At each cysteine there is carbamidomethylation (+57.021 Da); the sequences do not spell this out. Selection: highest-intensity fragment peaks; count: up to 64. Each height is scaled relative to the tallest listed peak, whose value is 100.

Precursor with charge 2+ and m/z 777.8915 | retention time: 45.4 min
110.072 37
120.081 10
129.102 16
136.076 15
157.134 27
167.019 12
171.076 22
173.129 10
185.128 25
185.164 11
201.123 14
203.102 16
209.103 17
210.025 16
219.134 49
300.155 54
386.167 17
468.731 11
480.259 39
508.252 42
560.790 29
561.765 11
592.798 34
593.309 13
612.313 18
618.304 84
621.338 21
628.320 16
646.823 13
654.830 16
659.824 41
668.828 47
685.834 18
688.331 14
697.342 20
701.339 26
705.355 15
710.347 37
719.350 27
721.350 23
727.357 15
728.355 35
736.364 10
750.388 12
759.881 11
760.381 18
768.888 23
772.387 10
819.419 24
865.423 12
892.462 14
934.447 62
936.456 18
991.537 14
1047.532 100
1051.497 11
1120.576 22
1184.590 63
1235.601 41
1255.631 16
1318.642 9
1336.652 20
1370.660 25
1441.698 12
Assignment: IADAHLDRVEN[Deamidated]TTV
Est. probability: 0.99
Mods: deamidation on N11
Monoisotopic mass: 1553.7686 Da
Bonds covered: 13 of 13
Explained peaks: 110.072: H immonium; 157.134: a(2)+; 185.128: b(2)+; 201.123: y(2)-H2O+; 203.102: int TT; 209.103: int AH; 219.134: y(2)+; 300.155: b(3)+; 480.259: a(5)+; 508.252: b(5)+; 560.790: b(10)++; 592.798: y(10)++; 618.304: b(11)++; 621.338: b(6)+; 628.320: y(11)++; 659.824: b(12)-H2O++; 668.828: b(12)++; 685.834: y(12)++; 710.347: b(13)-H2O++; 719.350: b(13)++; 721.350: y(13)++; 736.364: b(7)+; 768.888: precursor-H2O++; 819.419: y(7)+; 892.462: b(8)+; 934.447: y(8)+; 991.537: b(9)+; 1047.532: y(9)+; 1120.576: b(10)+; 1184.590: y(10)+; 1235.601: b(11)+; 1255.631: y(11)+; 1318.642: b(12)-H2O+; 1336.652: b(12)+; 1370.660: y(12)+; 1441.698: y(13)+

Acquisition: Species of origin: Homo sapiens. Experimental condition: material: lung tissue; clinical group: lung adenocarcinoma tumor; method: nanoLC-MS/MS, Q Exactive Plus, data-dependent, label-free. The data were collected using HCD fragmentation.